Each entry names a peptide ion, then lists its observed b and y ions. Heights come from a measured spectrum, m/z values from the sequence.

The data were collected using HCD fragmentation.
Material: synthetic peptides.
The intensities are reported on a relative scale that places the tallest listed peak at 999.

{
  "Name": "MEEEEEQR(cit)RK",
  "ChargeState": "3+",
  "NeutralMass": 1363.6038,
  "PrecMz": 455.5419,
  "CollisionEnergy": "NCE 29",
  "peaks": {"147.1128": [80, "y1"], "261.0904": [300, "b2"], "294.6824": [20, "y4^2"], "303.2139": [180, "y2"], "359.2037": [70, "y5^2"], "423.7250": [100, "y6^2"], "460.2990": [50, "y3"], "488.2463": [210, "y7^2"], "552.7676": [809, "y8^2"], "588.3576": [80, "y4"], "617.2889": [999, "y9^2"], "717.4002": [80, "y5"], "846.4428": [70, "y6"], "975.4854": [30, "y7"]}
}

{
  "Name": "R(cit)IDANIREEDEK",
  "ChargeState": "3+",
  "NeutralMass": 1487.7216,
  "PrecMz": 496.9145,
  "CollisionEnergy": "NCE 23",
  "peaks": {"147.1128": [20, "y1"], "271.1765": [10, "b2"], "276.1554": [190, "y2"], "516.7515": [30, "y8^2"], "552.2700": [120, "y9^2"], "607.2940": [20, "b10^2"], "609.7835": [999, "y10^2"], "666.3255": [140, "y11^2"], "671.8153": [10, "b11^2"]}
}

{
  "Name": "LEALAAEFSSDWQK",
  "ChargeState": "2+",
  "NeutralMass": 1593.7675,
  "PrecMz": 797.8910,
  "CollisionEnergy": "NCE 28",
  "peaks": {"147.1128": [40, "y1"], "243.1339": [569, "b2"], "275.1714": [50, "y2"], "314.1711": [999, "b3"], "427.2551": [130, "b4"], "461.2507": [130, "y3"], "498.2922": [100, "b5"], "569.3293": [30, "b6"], "576.2776": [40, "y4"], "663.3097": [110, "y5"], "750.3417": [280, "y6"], "897.4101": [460, "y7"], "1026.4528": [440, "y8"], "1097.4899": [719, "y9"], "1168.5270": [769, "y10"], "1281.6110": [190, "y11"], "1352.6481": [230, "y12"]}
}

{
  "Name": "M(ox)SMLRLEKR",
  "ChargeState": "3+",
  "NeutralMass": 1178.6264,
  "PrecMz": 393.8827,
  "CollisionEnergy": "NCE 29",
  "peaks": {"175.1190": [300, "y1"], "235.0747": [40, "b2"], "273.1739": [10, "y4^2"], "303.2139": [470, "y2"], "351.2245": [170, "y5^2"], "366.1152": [10, "b3"], "407.7665": [979, "y6^2"], "432.2565": [60, "y3"], "473.2867": [799, "y7^2"], "516.8028": [999, "y8^2"], "545.3406": [90, "y4"]}
}

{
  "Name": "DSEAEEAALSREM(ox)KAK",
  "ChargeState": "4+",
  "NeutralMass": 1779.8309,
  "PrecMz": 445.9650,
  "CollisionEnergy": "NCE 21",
  "peaks": {"147.1128": [10, "y1"], "203.0663": [120, "b2"], "326.8515": [60, "y8^3"], "332.1089": [70, "b3"], "350.5306": [150, "y9^3"], "374.2096": [80, "y10^3"], "403.1460": [110, "b4"], "433.2317": [380, "y7^2"], "460.2380": [40, "y12^3"], "483.9171": [150, "y13^3"], "489.7737": [819, "y8^2"], "525.2922": [999, "y9^2"], "526.9313": [80, "y14^3"], "532.1885": [130, "b5"], "555.9420": [40, "y15^3"], "560.8108": [509, "y10^2"], "625.3321": [270, "y11^2"], "661.2311": [240, "b6"], "689.8534": [70, "y12^2"], "725.3719": [50, "y13^2"], "732.2682": [120, "b7"], "803.3054": [40, "b8"]}
}

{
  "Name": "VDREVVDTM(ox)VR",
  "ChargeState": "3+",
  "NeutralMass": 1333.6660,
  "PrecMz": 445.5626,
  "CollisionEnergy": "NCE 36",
  "peaks": {"175.1190": [300, "y1"], "215.1026": [60, "b2"], "250.6268": [50, "b4^2"], "261.6389": [10, "y4^2"], "274.1874": [210, "y2"], "300.1610": [30, "b5^2"], "371.2037": [210, "b3"], "421.2228": [140, "y3"], "500.2463": [829, "b4"], "522.2704": [300, "y4"], "560.7926": [10, "y9^2"], "599.3148": [999, "b5"], "618.3061": [50, "y10^2"], "637.2974": [460, "y5"], "698.3832": [70, "b6"], "736.3658": [70, "y6"], "813.4101": [90, "b7"]}
}

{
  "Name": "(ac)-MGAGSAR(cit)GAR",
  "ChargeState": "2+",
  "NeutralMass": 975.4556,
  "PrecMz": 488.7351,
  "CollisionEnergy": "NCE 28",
  "peaks": {"175.1190": [80, "y1"], "231.0798": [859, "b2"], "246.1561": [10, "y2"], "302.1169": [280, "b3"], "303.1775": [310, "y3"], "309.6695": [10, "y6^2"], "338.1803": [50, "y7^2"], "359.1384": [100, "b4"], "402.2096": [50, "y9^2"], "446.1704": [30, "b5"], "460.2627": [150, "y4"], "531.2997": [230, "y5"], "618.3318": [220, "y6"], "675.3533": [999, "y7"], "746.3904": [100, "y8"], "803.4119": [539, "y9"]}
}

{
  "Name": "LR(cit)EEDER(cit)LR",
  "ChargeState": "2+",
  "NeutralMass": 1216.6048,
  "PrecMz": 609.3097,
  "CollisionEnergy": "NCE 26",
  "peaks": {"175.1190": [160, "y1"], "271.1765": [490, "b2"], "288.2030": [140, "y2"], "400.2191": [110, "b3"], "445.2881": [90, "y3"], "465.7118": [40, "b7^2"], "474.2251": [100, "y7^2"], "529.2617": [20, "b4"], "552.7676": [140, "y8^2"], "574.3307": [120, "y4"], "644.2886": [20, "b5"], "689.3577": [210, "y5"], "818.4003": [300, "y6"], "930.4163": [220, "b7"], "947.4429": [999, "y7"]}
}

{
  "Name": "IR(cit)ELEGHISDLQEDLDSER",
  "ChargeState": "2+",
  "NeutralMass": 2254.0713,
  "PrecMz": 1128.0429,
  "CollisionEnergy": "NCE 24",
  "peaks": {"175.1190": [130, "y1"], "391.1936": [639, "y3"], "400.2191": [130, "b3"], "506.2205": [70, "y4"], "619.3046": [460, "y5"], "734.3315": [110, "y6"], "836.4261": [310, "b7"], "863.3741": [130, "y7"], "928.4371": [140, "y16^2"], "949.5101": [649, "b8"], "991.4327": [300, "y8"], "992.9584": [999, "y17^2"], "1036.5422": [110, "b9"], "1071.5009": [120, "y18^2"], "1104.5167": [649, "y9"], "1151.5691": [300, "b10"], "1219.5437": [130, "y10"], "1264.6532": [260, "b11"], "1306.5757": [839, "y11"], "1392.7118": [100, "b12"], "1419.6598": [280, "y12"], "1613.7401": [260, "y14"]}
}

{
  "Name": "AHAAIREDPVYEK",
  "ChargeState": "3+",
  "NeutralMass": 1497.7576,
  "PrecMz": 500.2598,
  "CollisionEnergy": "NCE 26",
  "peaks": {"147.1128": [120, "y1"], "209.1033": [529, "b2"], "276.1554": [50, "y2"], "280.1404": [90, "b3"], "351.1775": [20, "b4"], "432.7198": [320, "b8^2"], "439.2187": [70, "y3"], "481.2462": [80, "b9^2"], "530.7803": [160, "b10^2"], "574.8010": [30, "y9^2"], "610.3195": [150, "y10^2"], "612.3120": [70, "b11^2"], "635.3399": [260, "y5"], "645.8381": [999, "y11^2"], "676.8333": [60, "b12^2"], "714.3675": [30, "y12^2"], "864.4323": [20, "b8"], "1060.5535": [20, "b10"]}
}

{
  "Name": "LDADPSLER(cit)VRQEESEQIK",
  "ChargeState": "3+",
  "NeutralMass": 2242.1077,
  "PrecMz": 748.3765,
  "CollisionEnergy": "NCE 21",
  "peaks": {"229.1183": [250, "b2"], "300.1554": [80, "b3"], "415.1823": [400, "b4"], "573.7911": [10, "y9^2"], "623.3253": [10, "y10^2"], "701.8679": [20, "y11^2"], "712.3512": [20, "b7"], "733.3727": [20, "y6"], "766.3892": [70, "y12^2"], "822.9312": [20, "y13^2"], "866.4472": [50, "y14^2"], "914.9736": [999, "y15^2"], "972.4871": [160, "y16^2"], "992.4664": [20, "b17^2"], "1008.0056": [410, "y17^2"], "1065.5192": [110, "y18^2"]}
}

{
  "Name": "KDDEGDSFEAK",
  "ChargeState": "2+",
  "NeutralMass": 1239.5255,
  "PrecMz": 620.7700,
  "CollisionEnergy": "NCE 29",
  "peaks": {"147.1128": [490, "y1"], "218.1499": [659, "y2"], "244.1292": [110, "b2"], "347.1925": [100, "y3"], "359.1561": [100, "b3"], "581.2930": [360, "y5"], "660.2471": [100, "b6"], "753.3414": [280, "y7"], "882.3840": [270, "y8"], "997.4109": [300, "y9"], "1023.3901": [470, "b9"], "1094.4272": [300, "b10"], "1112.4379": [999, "y10"]}
}